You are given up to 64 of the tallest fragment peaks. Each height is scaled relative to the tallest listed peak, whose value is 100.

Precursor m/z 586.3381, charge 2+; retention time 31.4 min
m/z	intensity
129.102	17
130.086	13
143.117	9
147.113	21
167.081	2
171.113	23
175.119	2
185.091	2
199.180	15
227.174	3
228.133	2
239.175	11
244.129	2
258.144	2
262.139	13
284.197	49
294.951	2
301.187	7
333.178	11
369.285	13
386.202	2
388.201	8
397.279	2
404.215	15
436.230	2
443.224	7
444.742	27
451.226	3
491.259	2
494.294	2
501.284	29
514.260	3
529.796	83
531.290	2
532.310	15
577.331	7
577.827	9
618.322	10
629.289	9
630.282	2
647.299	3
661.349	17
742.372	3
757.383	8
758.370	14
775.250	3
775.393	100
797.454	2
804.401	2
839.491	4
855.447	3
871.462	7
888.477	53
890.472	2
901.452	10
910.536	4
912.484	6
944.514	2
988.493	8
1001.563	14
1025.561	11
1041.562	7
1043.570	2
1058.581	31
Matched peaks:
mz,ion
147.113,y1 +K
262.139,y2 +D
333.178,y3 +A
404.215,y4 +A
532.310,y5 +K
661.349,y6 +E
775.393,y7 +N
388.201,y7(2+)
888.477,y8 +I
444.742,y8(2+)
1001.563,y9 +L
501.284,y9(2+)
1058.581,y10 +G
529.796,y10(2+)
171.113,b2 +IG
284.197,b3 +L
397.279,b4 +I
839.491,b8
910.536,b9 +A
1025.561,b10 +D
129.102,y1-H2O
130.086,y1-NH3
244.129,y2-H2O
386.202,y4-H2O
258.144,y5-NH3(2+)
757.383,y7-H2O
758.370,y7-NH3
871.462,y8-NH3
436.230,y8-NH3(2+)
1041.562,y10-NH3
494.294,b5-NH3
143.117,a2
369.285,a4
577.331,p-H2O(2+)
577.827,p-NH3(2+)
199.180,internal LI-CO
227.174,internal LI
228.133,internal IN
443.224,internal NEKA
Peptide: IGLINEKAADK (very strong)
Theoretical neutral mass: 1170.6608 Da
Bond coverage: 10 of 10
Precursor neutral mass: 1170.662 Da
Order taken from the database: none

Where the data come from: organism=Homo sapiens. Peptide fragmentation: HCD.